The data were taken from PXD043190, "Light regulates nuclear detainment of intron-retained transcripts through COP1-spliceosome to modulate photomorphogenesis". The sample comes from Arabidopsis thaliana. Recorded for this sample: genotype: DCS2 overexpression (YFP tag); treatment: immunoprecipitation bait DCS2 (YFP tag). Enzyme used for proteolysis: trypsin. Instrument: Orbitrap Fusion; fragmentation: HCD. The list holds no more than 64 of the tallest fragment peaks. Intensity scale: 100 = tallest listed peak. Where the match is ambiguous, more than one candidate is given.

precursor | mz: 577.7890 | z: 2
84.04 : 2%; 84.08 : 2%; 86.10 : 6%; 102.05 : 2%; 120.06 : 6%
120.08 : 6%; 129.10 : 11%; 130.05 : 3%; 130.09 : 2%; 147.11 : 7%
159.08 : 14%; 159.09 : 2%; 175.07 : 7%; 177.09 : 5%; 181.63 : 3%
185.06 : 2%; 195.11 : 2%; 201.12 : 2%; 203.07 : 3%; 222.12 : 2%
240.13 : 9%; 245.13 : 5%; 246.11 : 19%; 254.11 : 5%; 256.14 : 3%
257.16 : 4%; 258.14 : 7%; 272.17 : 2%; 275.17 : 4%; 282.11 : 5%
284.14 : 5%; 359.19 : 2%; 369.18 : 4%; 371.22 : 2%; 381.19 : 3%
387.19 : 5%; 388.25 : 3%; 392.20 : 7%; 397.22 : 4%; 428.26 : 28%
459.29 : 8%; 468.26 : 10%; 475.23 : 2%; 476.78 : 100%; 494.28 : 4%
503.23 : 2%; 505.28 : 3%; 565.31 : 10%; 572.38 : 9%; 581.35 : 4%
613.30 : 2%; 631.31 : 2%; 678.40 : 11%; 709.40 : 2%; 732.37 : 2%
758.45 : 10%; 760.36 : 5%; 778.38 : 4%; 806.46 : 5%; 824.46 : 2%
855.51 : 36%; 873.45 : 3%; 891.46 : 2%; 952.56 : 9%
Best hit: EKEPFFLSGT
Confidence: very strong
PTMs: none | Chemical formula: C54H79N11O17 | Error: -1.8 ppm | Intensity explained: 25% | Bond coverage: 7 of 9 | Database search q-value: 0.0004 | Termini: one end was not made by the enzyme
Fragment matches:
84.04 : 2% = imm E-18; 84.08 : 2% = imm K-17; 86.10 : 6% = imm L/I; 102.05 : 2% = a1; 120.06 : 6% = y1
120.08 : 6% = imm F; 129.10 : 11% = none; 130.05 : 3% = none; 130.09 : 2% = none; 147.11 : 7% = none
159.08 : 14% = y2-18; 159.09 : 2% = none; 175.07 : 7% = none; 177.09 : 5% = y2; 181.63 : 3% = none
185.06 : 2% = none; 195.11 : 2% = none; 201.12 : 2% = none; 203.07 : 3% = none; 222.12 : 2% = none
240.13 : 9% = b2-18; 245.13 : 5% = none; 246.11 : 19% = y3-18; 254.11 : 5% = none; 256.14 : 3% = none
257.16 : 4% = none; 258.14 : 7% = b2; 272.17 : 2% = none; 275.17 : 4% = none; 282.11 : 5% = none
284.14 : 5% = none; 359.19 : 2% = a3; 369.18 : 4% = b3-18; 371.22 : 2% = none; 381.19 : 3% = none
387.19 : 5% = b3; 388.25 : 3% = none; 392.20 : 7% = int. PFF; 397.22 : 4% = none; 428.26 : 28% = none
459.29 : 8% = none; 468.26 : 10% = none; 475.23 : 2% = none; 476.78 : 100% = none; 494.28 : 4% = none
503.23 : 2% = none; 505.28 : 3% = int. PFFL; 565.31 : 10% = none; 572.38 : 9% = none; 581.35 : 4% = none
613.30 : 2% = b5-18; 631.31 : 2% = b5; 678.40 : 11% = none; 709.40 : 2% = none; 732.37 : 2% = none
758.45 : 10% = none; 760.36 : 5% = b6-18; 778.38 : 4% = b6; 806.46 : 5% = none; 824.46 : 2% = none
855.51 : 36% = none; 873.45 : 3% = b7-18; 891.46 : 2% = b7; 952.56 : 9% = none